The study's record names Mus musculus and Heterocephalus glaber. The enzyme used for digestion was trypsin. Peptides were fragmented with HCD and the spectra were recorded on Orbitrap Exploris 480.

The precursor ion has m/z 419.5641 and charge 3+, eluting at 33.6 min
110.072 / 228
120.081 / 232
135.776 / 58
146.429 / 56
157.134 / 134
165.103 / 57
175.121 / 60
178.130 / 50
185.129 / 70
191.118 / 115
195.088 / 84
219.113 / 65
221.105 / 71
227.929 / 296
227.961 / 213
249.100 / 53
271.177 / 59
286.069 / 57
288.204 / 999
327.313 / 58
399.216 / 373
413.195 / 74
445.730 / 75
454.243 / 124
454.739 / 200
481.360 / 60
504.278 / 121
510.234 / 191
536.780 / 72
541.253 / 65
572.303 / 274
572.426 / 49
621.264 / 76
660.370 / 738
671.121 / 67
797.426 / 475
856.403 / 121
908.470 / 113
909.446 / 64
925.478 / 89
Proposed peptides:
1) IAFQHGVTDLR (prob. 99%)
Modifications: none | Calculated mass: 1255.6673 Da | Share of listed intensity explained: 73%
Annotation: [(110.072, "Imm-H"), (120.081, "Imm-F"), (157.134, "a(2)"), (175.121, "y(1)"), (185.129, "b(2)"), (191.118, "internal AF-CO"), (195.088, "internal HG"), (219.113, "internal AF"), (271.177, "y(2)-NH3"), (288.204, "y(2)"), (399.216, "y(7)(2+)"), (413.195, "internal FQH"), (454.243, "y(8)-H2O(2+)"), (454.739, "y(8)-NH3(2+)"), (504.278, "y(4)"), (536.780, "y(9)(2+)"), (572.303, "y(10)(2+)"), (660.370, "y(6)"), (797.426, "y(7)"), (908.470, "y(8)-NH3"), (925.478, "y(8)")]